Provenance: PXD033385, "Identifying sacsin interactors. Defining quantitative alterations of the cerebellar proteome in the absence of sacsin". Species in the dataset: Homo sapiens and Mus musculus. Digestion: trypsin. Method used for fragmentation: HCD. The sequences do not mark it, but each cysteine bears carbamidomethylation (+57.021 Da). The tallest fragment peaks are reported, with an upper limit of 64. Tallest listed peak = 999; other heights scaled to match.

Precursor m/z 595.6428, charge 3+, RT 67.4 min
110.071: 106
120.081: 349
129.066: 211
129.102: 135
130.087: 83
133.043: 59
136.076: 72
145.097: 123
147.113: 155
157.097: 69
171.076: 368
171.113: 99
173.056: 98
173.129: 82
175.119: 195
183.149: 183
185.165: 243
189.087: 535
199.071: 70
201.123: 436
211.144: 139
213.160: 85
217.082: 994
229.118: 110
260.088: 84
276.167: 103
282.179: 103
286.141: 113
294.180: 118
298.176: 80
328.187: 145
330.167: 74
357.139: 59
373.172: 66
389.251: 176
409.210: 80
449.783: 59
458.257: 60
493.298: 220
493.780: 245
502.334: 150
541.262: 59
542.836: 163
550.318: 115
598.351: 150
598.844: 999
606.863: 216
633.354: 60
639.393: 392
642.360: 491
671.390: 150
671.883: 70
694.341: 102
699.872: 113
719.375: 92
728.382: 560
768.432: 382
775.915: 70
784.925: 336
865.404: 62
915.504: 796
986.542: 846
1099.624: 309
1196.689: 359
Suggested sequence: TDLGDSPLAFEHILTR
Match probability: 99%
Mods: none; Theoretical neutral mass: 1783.9105 Da; Error: -2.2 ppm; Share of listed intensity explained: 76%; Organism: Mus musculus; Residues the ladder does not order: T1-D2
Peak identities:
110.071: 106 Imm-H
120.081: 349 Imm-F
129.066: 211 unknown
129.102: 135 unknown
130.087: 83 unknown
133.043: 59 unknown
136.076: 72 unknown
145.097: 123 unknown
147.113: 155 unknown
157.097: 69 unknown
171.076: 368 unknown
171.113: 99 LG internal
173.056: 98 GD internal
173.129: 82 unknown
175.119: 195 y1
183.149: 183 PL-CO internal
185.165: 243 unknown
189.087: 535 a2
199.071: 70 b2-H2O
201.123: 436 DL-CO internal
211.144: 139 PL internal
213.160: 85 unknown
217.082: 994 b2
229.118: 110 DL internal
260.088: 84 GDS internal
276.167: 103 y2
282.179: 103 PLA internal
286.141: 113 DLG internal
294.180: 118 unknown
298.176: 80 SPL internal
328.187: 145 unknown
330.167: 74 b3
357.139: 59 GDSP internal
373.172: 66 LGDS internal
389.251: 176 y3
409.210: 80 unknown
449.783: 59 unknown
458.257: 60 y7(2+)
493.298: 220 unknown
493.780: 245 y8(2+)
502.334: 150 y4
541.262: 59 unknown
542.836: 163 unknown
550.318: 115 y9(2+)
598.351: 150 unknown
598.844: 999 y10(2+)
606.863: 216 unknown
633.354: 60 y11-H2O(2+)
639.393: 392 y5
642.360: 491 y11(2+)
671.390: 150 unknown
671.883: 70 unknown
694.341: 102 unknown
699.872: 113 y12(2+)
719.375: 92 y13-H2O(2+)
728.382: 560 y13(2+)
768.432: 382 y6
775.915: 70 y14-H2O(2+)
784.925: 336 y14(2+)
865.404: 62 unknown
915.504: 796 y7
986.542: 846 y8
1099.624: 309 y9
1196.689: 359 y10